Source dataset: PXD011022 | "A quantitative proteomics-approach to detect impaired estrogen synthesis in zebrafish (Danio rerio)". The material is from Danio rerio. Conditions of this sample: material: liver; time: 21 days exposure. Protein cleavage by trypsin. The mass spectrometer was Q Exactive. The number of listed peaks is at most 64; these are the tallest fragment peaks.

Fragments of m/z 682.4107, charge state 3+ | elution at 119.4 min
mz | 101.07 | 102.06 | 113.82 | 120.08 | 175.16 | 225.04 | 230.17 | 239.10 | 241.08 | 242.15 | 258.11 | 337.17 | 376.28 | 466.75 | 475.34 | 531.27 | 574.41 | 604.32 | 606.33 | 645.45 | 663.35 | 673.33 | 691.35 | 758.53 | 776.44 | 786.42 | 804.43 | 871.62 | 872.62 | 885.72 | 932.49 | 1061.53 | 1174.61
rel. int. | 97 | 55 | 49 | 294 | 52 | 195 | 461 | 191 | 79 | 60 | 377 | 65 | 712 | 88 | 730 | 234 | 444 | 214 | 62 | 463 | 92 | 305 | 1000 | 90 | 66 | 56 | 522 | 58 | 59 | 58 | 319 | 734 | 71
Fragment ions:
376.28,y1
475.34,y2
574.41,y3
645.45,y4
758.53,y5
871.62,y6
604.32,b4
691.35,b5
804.43,b6
932.49,b7
1061.53,b8
1174.61,b9
673.33,b5-H2O
786.42,b6-H2O
663.35,a5
776.44,a6
242.15,int(LQ)
258.11,int(QE)
101.07,Q immonium
102.06,E immonium
230.17,tag ion
872.62,y6 M+1
ID: (+229.16)-ETSGSLQEILLAVVK(+229.16)
Probability: 99%
Also possible: none in contention
Mods: a TMT 6/10/11-plex tag on the N-terminus and a TMT 6/10/11-plex tag on K15; Chemical formula: C86[13C]8H163N19[15N]2O28; Calculated mass: 2044.2186 Da; Source protein: Annexin (anxa5b, Q803A1); Residues the ladder does not order: E1-G4